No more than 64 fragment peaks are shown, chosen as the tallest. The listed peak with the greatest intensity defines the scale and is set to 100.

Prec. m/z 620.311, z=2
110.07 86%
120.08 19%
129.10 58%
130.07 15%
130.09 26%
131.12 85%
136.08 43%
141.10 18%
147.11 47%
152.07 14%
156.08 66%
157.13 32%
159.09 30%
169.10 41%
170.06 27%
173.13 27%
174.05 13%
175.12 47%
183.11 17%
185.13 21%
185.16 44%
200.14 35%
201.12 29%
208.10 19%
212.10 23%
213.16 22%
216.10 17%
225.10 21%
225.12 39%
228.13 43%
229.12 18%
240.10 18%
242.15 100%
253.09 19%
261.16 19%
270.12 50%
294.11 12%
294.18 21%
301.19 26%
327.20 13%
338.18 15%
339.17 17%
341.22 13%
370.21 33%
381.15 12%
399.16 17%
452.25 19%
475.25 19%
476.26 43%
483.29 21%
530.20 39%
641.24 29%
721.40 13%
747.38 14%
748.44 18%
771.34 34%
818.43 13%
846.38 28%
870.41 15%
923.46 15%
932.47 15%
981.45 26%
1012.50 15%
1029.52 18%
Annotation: {"y1": 156.08, "y2": 270.12, "y3": 399.16, "y4": 530.20, "y6": 771.34, "y7": 870.41, "b2": 242.15, "b3": 370.21, "y2-17": 253.09, "y3-18": 381.15, "y5-17": 641.24, "y8-17": 981.45, "b2-17": 225.12, "b4-17": 452.25, "QVL internal": 341.22, "imm. H": 110.07}
Peptide: LQQVLQMENH, near certain
Mods: none | Elemental formula: C52H86N16O17S | Bond coverage: 7 of 9 | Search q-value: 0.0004 | Neutral mass: 1238.607 Da | Termini: one end was not made by the enzyme | Stretches of unproven order: L1-Q2, L5-Q6

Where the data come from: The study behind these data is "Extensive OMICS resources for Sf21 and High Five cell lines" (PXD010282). Species listed for the study: Spodoptera frugiperda and Trichoplusia ni. Recorded for this sample: strain: Sf21; material: cells; extract: tryptic peptides, high pH reversed-phase prefractionated; method: MaxQuant Andromeda peak list, HCD FTMS. Proteins were subjected to digestion with trypsin. Note that fragments of known charge are reported as if singly charged.